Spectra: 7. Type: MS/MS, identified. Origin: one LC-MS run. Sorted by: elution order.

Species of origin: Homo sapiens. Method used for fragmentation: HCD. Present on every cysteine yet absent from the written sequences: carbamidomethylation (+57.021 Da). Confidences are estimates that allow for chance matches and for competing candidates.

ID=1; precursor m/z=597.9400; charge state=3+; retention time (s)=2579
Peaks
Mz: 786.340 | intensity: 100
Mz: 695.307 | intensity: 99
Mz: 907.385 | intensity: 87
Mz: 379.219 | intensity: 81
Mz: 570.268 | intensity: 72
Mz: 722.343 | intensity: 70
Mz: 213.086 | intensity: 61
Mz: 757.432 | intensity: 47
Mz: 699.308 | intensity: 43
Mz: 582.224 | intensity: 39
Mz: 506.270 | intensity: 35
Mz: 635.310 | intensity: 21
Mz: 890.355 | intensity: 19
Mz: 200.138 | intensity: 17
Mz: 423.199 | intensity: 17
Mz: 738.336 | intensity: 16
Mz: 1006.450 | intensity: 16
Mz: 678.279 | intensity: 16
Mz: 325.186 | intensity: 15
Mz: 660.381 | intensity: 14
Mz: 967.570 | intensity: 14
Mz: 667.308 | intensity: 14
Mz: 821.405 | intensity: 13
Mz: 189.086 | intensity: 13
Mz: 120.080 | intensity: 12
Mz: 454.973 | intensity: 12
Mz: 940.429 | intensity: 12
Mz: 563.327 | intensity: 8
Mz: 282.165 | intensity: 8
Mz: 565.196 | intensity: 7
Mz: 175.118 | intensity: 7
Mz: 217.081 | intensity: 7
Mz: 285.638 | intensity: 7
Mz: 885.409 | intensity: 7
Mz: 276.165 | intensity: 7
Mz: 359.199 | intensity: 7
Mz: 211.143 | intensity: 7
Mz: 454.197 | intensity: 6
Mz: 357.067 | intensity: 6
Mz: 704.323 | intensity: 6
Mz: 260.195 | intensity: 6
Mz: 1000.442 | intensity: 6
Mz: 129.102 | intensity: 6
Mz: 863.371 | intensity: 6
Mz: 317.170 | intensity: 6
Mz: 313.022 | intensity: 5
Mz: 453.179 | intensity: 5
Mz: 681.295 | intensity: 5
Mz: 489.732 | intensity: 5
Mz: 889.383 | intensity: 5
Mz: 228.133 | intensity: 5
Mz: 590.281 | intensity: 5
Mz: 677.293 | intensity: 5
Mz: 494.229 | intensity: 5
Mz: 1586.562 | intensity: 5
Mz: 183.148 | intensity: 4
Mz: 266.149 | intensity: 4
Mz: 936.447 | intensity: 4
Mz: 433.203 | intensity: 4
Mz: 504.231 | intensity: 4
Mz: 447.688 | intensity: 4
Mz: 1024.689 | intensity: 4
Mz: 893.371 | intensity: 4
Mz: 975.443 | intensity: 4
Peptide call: NSNHELPDVSEFM(+15.99)TR - probable
Formula: C74H114N22O28S
Peak annotations: {"786.340": "y6", "695.307": "b6", "907.385": "b8", "570.268": "y4", "722.343": "y6-CH4SO", "213.086": "int(PD)", "699.308": "y5", "582.224": "b5", "506.270": "y4-CH4SO", "635.310": "y5-CH4SO", "890.355": "b8-NH3", "423.199": "y3", "1006.450": "b9", "678.279": "b6-NH3", "667.308": "a6", "821.405": "y7-CH4SO", "189.086": "int(SE-CO)", "120.080": "immonium F", "565.196": "b5-NH3", "175.118": "y1", "217.081": "int(SE)", "285.638": "y4++", "885.409": "y7", "276.165": "y2", "359.199": "y3-CH4SO", "211.143": "int(LP)", "454.197": "b8++", "1000.442": "y8", "453.179": "b4", "681.295": "y5-H2O", "889.383": "b8-H2O", "677.293": "b6-H2O", "183.148": "int(LP-CO)"}

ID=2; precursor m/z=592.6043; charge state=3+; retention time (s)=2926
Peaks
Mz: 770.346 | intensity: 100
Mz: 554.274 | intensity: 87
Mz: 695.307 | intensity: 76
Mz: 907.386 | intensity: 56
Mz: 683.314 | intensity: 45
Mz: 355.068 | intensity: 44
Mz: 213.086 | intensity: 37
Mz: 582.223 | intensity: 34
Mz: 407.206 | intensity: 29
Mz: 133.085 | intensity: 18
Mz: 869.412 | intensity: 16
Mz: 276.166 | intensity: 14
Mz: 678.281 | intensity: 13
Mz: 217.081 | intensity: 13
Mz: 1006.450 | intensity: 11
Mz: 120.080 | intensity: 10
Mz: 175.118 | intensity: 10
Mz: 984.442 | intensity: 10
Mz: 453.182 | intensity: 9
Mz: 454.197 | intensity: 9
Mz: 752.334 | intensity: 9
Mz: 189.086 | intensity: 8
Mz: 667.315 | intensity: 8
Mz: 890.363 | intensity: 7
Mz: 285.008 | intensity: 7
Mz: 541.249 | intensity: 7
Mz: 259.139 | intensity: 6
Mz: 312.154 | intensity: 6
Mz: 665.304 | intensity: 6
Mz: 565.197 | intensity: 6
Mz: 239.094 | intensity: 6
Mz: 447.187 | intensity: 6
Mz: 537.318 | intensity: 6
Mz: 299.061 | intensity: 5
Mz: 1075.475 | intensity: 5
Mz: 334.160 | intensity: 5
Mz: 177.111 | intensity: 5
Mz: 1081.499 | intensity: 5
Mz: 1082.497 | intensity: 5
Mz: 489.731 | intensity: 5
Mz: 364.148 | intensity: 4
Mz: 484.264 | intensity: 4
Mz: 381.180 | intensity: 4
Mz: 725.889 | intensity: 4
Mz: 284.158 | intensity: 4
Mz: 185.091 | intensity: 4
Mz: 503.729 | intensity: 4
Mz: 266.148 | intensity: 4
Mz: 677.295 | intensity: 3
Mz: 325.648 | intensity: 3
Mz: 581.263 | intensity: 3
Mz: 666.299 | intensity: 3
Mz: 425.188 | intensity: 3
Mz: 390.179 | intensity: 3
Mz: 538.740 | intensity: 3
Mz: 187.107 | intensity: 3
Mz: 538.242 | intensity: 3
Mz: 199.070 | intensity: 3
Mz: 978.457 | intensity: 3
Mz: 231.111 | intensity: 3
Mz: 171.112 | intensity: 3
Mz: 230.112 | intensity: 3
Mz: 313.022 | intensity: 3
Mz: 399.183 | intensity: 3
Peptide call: NSNHELPDVSEFMTR - secure
Formula: C74H114N22O27S
Peak annotations: {"770.346": "y6", "554.274": "y4", "695.307": "b6", "907.386": "b8", "683.314": "y5", "213.086": "int(PD)", "582.223": "b5", "407.206": "y3", "869.412": "y7", "276.166": "y2", "678.281": "b6-NH3", "217.081": "int(SE)", "1006.450": "b9", "120.080": "immonium F", "175.118": "y1", "984.442": "y8", "453.182": "b4", "454.197": "b8++", "752.334": "y6-H2O", "189.086": "int(SE-CO)", "667.315": "a6", "890.363": "b8-NH3", "541.249": "y9++", "259.139": "y2-NH3", "312.154": "int(PDV)", "665.304": "y5-H2O", "565.197": "b5-NH3", "1075.475": "b10-H2O", "1081.499": "y9", "1082.497": "y9 iso1", "364.148": "int(SEF)", "185.091": "int(PD-CO)", "503.729": "b9++", "677.295": "b6-H2O", "425.188": "a4", "390.179": "y3-NH3", "538.740": "b10-H2O++ iso1", "187.107": "int(VS)", "538.242": "b10-H2O++", "199.070": "int(SE-H2O)", "978.457": "a9", "399.183": "int(PDVS)"}

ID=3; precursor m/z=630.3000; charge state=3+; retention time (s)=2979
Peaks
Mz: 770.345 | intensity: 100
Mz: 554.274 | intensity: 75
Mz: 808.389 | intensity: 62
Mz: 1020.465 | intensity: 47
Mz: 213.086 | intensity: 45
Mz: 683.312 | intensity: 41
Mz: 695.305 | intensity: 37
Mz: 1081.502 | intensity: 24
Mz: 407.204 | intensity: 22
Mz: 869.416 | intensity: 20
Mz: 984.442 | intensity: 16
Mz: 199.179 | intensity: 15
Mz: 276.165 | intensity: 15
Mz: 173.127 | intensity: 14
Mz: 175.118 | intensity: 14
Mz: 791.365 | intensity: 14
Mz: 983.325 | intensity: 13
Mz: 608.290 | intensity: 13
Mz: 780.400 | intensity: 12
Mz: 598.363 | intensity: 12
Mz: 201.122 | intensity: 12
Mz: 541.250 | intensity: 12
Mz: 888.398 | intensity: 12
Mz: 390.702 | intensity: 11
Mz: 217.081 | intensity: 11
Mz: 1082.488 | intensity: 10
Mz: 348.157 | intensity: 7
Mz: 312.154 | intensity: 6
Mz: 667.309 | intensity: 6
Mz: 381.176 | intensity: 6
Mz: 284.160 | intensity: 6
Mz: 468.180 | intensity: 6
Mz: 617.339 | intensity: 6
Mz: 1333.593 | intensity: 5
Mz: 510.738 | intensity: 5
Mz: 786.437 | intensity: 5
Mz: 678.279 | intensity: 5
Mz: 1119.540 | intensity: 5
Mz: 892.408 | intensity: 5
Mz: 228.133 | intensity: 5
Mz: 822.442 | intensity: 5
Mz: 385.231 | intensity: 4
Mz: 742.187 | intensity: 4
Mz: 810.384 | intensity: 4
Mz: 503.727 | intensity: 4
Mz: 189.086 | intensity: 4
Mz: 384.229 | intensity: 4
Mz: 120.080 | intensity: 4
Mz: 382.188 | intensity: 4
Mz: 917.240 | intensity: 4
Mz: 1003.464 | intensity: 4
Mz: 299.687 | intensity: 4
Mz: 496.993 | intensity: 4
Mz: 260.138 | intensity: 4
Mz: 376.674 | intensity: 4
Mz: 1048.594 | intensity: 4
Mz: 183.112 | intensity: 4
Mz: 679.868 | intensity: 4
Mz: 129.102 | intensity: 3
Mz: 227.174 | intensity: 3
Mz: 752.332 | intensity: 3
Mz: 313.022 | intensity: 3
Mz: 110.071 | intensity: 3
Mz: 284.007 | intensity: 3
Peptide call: LNSNHELPDVSEFMTR - secure
Formula: C80H125N23O28S
Peak annotations: {"770.345": "y6", "554.274": "y4", "808.389": "b7", "1020.465": "b9", "213.086": "int(PD)", "683.312": "y5", "695.305": "b6", "1081.502": "y9", "407.204": "y3", "869.416": "y7", "984.442": "y8", "276.165": "y2", "175.118": "y1", "791.365": "b7-NH3", "780.400": "a7", "541.250": "y9++", "888.398": "y15++", "217.081": "int(SE)", "348.157": "b6++", "312.154": "int(PDV)", "667.309": "a6", "468.180": "int(SNHE)", "510.738": "b9++", "678.279": "b6-NH3", "1119.540": "b10", "228.133": "b2", "189.086": "int(SE-CO)", "120.080": "immonium F", "376.674": "y6-H2O++", "752.332": "y6-H2O", "110.071": "immonium H"}

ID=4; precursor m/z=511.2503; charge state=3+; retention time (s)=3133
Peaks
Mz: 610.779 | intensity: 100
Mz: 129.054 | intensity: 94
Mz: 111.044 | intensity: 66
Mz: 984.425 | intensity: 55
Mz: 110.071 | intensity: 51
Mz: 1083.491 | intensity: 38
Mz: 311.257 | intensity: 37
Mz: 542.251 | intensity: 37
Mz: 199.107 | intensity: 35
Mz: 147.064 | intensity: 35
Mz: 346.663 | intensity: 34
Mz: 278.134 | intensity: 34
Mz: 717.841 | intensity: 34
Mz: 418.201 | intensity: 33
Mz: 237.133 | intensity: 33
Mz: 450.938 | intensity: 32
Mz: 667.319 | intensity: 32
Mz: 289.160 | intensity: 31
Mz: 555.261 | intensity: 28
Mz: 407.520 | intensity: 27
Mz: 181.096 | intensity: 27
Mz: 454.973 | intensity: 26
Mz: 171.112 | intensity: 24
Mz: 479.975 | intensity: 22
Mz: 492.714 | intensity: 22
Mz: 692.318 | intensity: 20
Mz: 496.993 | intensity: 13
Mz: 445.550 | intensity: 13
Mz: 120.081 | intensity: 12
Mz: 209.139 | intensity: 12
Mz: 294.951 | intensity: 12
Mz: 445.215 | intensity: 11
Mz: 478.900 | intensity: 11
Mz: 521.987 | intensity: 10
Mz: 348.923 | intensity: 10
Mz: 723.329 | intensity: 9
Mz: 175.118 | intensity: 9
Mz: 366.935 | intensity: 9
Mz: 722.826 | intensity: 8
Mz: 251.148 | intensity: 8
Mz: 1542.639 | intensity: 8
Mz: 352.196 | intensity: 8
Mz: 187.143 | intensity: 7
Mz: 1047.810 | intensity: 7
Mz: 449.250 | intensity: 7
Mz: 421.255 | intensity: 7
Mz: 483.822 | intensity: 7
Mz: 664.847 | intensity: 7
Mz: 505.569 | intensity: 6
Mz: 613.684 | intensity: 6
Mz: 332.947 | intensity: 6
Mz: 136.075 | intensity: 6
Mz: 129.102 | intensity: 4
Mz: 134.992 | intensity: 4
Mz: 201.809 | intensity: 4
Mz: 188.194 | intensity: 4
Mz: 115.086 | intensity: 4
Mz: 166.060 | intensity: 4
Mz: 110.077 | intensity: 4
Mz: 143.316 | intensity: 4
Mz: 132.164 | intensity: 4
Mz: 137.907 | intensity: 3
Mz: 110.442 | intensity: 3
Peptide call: PTIHVYEHHENR - secure
Formula: C67H98N22O20
Peak annotations: {"610.779": "y9++", "984.425": "y7", "110.071": "immonium H", "1083.491": "y8", "542.251": "y8++", "199.107": "b2", "346.663": "y5++", "278.134": "y4++", "717.841": "y11++", "418.201": "y3", "237.133": "int(HV)", "667.319": "y10++", "289.160": "y2", "555.261": "y4", "407.520": "y9+++", "181.096": "b2-H2O", "171.112": "a2", "492.714": "y7++", "692.318": "y5", "445.550": "y10+++ iso1", "209.139": "int(HV-CO)", "445.215": "y10+++", "478.900": "y11+++", "175.118": "y1", "251.148": "int(IH)", "352.196": "int(TIH)", "449.250": "b4", "421.255": "a4", "505.569": "p-NH3+++", "136.075": "immonium Y"}

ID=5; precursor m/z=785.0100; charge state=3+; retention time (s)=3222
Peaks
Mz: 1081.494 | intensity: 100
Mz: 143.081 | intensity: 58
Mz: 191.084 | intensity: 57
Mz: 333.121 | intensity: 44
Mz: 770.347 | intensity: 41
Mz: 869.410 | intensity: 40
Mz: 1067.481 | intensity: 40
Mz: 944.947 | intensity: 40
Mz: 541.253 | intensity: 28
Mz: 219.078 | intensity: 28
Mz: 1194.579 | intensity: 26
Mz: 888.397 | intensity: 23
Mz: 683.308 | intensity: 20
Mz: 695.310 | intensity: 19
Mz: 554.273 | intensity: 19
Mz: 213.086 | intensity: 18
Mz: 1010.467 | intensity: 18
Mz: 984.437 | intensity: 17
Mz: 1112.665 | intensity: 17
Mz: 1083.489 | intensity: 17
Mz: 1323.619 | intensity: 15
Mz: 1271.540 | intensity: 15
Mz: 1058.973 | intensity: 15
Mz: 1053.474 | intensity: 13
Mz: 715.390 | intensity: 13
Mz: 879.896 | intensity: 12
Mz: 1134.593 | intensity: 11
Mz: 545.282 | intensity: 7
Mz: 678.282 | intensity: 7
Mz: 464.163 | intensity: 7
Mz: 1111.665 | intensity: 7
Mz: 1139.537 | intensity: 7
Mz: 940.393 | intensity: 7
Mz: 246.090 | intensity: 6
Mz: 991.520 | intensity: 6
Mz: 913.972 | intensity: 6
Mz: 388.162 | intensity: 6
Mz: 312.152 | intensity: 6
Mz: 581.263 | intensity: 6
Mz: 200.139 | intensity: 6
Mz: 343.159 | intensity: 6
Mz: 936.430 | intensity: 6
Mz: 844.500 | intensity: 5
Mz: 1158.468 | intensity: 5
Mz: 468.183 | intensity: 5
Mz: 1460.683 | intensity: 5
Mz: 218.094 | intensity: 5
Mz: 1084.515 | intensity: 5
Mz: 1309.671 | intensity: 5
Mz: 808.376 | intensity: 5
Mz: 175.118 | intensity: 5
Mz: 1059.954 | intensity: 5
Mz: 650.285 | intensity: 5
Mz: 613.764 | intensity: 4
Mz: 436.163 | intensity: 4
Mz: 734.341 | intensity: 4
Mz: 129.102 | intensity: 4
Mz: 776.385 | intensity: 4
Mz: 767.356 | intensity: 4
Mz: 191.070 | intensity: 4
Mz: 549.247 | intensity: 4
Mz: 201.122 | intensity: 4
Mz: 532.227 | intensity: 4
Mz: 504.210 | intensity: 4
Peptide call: SMNMLNSNHELPDVSEFMTR at M+1 - probable
Formula: C97H154N28O34S3
Peak annotations: {"1081.494": "y9", "191.084": "a2", "333.121": "b3", "770.347": "y6", "869.410": "y7", "1067.481": "y18++", "944.947": "y16++", "541.253": "y9++", "219.078": "b2", "1194.579": "y10", "888.397": "y15++", "683.308": "y5", "554.273": "y4", "213.086": "int(PD)", "1010.467": "y17++", "984.437": "y8", "1323.619": "y11", "1271.540": "b11", "1058.973": "y18-NH3++", "879.896": "y15-NH3++", "464.163": "b4", "246.090": "int(MN)", "312.152": "int(PDV)", "936.430": "y16-NH3++", "1158.468": "b10", "468.183": "int(SNHE)", "1460.683": "y12", "218.094": "int(MN-CO)", "175.118": "y1", "436.163": "a4"}

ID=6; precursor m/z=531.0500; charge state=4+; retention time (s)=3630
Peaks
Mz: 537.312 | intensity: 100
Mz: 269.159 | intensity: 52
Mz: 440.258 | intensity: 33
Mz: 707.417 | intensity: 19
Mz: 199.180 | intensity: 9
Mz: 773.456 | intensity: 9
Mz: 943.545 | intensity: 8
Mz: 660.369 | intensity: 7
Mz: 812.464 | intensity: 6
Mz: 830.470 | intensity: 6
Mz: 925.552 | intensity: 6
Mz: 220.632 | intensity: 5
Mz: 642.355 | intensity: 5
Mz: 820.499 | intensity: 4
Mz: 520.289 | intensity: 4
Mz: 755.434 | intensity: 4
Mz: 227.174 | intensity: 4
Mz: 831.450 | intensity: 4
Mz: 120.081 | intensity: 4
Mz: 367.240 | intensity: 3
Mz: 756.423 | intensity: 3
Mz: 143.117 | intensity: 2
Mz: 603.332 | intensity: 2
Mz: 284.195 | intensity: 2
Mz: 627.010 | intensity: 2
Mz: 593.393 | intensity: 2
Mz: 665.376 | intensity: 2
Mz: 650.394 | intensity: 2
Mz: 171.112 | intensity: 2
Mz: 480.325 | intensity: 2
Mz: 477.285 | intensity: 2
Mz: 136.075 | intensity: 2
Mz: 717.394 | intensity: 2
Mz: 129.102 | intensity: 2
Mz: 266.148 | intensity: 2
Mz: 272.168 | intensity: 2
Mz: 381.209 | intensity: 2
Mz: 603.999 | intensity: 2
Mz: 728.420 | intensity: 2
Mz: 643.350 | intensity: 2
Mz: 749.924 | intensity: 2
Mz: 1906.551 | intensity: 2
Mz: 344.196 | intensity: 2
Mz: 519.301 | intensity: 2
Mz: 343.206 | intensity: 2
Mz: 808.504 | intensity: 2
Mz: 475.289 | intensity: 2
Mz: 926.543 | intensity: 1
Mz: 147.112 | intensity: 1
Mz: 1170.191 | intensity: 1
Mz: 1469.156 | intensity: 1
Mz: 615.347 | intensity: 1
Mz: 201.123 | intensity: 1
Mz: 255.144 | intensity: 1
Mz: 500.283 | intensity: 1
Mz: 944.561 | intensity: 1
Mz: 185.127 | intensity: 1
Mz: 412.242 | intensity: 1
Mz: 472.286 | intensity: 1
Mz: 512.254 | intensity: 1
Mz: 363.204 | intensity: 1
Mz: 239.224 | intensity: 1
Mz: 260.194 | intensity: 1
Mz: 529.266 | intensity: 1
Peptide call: (+43.01)-AGDNKLLGQFTLIGIPPAPR - probable
Formula: C96H157N27O27
Peak annotations: {"537.312": "y5", "269.159": "y5++", "440.258": "y4", "707.417": "y7", "199.180": "int(LL-CO)", "220.632": "y4++", "820.499": "y8", "520.289": "y5-NH3", "227.174": "int(LL)", "120.081": "immonium F", "143.117": "int(LG-CO)", "284.195": "int(LLG)", "650.394": "y6", "171.112": "int(LG)", "266.148": "int(PPA)", "272.168": "y2", "343.206": "y3", "475.289": "int(FTLI)", "255.144": "y2-NH3"}

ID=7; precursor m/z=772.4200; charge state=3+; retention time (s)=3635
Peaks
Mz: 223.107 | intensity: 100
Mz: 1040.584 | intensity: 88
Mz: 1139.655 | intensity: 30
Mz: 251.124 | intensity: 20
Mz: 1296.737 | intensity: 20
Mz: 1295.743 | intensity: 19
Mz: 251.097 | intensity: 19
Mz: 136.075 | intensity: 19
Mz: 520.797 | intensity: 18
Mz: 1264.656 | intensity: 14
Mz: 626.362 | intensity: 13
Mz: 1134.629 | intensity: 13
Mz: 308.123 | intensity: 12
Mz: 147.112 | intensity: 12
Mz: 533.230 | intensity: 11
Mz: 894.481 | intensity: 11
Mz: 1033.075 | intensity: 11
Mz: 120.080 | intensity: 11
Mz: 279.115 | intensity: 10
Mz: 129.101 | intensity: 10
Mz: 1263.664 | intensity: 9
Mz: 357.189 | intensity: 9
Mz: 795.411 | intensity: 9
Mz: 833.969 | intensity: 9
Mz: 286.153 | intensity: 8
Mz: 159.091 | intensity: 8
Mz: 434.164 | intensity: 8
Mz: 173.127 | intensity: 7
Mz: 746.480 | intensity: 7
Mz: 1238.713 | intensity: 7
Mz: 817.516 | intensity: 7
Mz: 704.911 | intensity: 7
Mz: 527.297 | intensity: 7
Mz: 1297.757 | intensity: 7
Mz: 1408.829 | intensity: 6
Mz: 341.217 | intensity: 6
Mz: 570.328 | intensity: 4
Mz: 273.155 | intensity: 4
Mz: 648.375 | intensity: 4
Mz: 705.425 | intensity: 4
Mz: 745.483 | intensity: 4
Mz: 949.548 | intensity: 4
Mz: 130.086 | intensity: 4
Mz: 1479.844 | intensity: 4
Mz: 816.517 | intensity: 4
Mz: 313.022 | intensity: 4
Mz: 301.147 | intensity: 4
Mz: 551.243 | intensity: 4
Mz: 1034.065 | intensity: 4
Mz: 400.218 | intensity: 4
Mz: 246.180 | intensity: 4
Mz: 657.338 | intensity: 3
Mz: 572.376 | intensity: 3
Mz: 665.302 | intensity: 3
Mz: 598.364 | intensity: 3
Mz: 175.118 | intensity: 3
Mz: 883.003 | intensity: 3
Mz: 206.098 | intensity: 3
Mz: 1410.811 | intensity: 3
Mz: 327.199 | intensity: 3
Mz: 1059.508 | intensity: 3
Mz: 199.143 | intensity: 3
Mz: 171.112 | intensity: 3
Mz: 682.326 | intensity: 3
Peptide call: SYGSGVVWALGVVPFSHVNIVK - secure
Formula: C110H167N27O28
Peak annotations: {"223.107": "a2", "1040.584": "y9", "1139.655": "y10", "1296.737": "y12 iso1", "1295.743": "y12", "251.097": "b2", "136.075": "immonium Y", "520.797": "y9++", "308.123": "b3", "147.112": "y1", "533.230": "b6-H2O", "1033.075": "y20++", "120.080": "immonium F", "129.101": "y1-H2O", "357.189": "int(VWA)", "286.153": "int(VW)", "159.091": "immonium W", "434.164": "b5-H2O", "1238.713": "y11", "704.911": "y13++", "1408.829": "y13", "341.217": "int(ALGV)", "570.328": "y10++", "648.375": "y12++", "130.086": "y1-NH3", "1479.844": "y14", "301.147": "int(GSGV)", "551.243": "b6", "246.180": "y2", "572.376": "y5", "883.003": "y16++", "327.199": "int(VNI)", "1059.508": "b11-H2O", "199.143": "int(VV)", "171.112": "int(LG)", "682.326": "int(PFSHVN)"}